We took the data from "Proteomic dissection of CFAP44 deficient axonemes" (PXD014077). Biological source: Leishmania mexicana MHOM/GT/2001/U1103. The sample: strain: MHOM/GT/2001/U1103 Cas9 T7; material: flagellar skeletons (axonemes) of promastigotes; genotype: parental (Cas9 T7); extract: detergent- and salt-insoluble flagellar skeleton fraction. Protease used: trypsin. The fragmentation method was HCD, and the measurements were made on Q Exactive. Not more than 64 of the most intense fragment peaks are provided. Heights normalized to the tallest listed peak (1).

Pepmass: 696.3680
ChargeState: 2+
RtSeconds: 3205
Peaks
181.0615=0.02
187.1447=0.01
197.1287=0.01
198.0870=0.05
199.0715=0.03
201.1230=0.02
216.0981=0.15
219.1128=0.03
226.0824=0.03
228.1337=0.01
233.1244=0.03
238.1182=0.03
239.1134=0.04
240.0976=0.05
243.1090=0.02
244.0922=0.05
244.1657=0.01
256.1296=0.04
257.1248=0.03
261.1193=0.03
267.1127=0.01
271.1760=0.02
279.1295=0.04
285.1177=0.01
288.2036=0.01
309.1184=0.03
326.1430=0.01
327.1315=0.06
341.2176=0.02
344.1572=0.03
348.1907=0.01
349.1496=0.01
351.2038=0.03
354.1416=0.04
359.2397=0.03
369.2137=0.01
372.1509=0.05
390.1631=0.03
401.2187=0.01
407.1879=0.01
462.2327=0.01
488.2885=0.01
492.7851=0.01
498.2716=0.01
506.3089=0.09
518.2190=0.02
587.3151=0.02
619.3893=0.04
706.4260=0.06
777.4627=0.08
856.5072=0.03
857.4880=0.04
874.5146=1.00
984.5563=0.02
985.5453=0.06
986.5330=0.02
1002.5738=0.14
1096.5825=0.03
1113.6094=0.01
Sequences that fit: {"SSSQQPASIFALR": "99%"}
PTMs: none; Chemical formula: C60H98N18O20; Calculated mass: 1390.7205 Da; Error: +0.7 ppm; Explained intensity: 78%; Bond coverage: 8 of 12; Protein: Uncharacterized protein (LMXM_13_1330, E9APF7); Protein's organism: Leishmania mexicana; Precursor neutral mass: 1390.721 Da
Assignments:
ion	m/z
int(SQ-H2O)	198.0870
int(SI)	201.1230
int(SQ)	216.0981
int(FA)	219.1128
int(PAS-H2O)	238.1182
b3-H2O	244.0922
int(PAS)	256.1296
int(QQ)	257.1248
y2-NH3	271.1760
y2	288.2036
int(SQQ)	344.1572
int(SIF)	348.1907
y3	359.2397
int(PASI)	369.2137
b4-H2O	372.1509
b4	390.1631
y9-H2O++	492.7851
y4	506.3089
b5	518.2190
int(PASIFA)	587.3151
y5	619.3893
y6	706.4260
y7	777.4627
y8-H2O	856.5072
y8-NH3	857.4880
y8	874.5146
y9-H2O	984.5563
y9-NH3	985.5453
y9	1002.5738
y10-NH3	1113.6094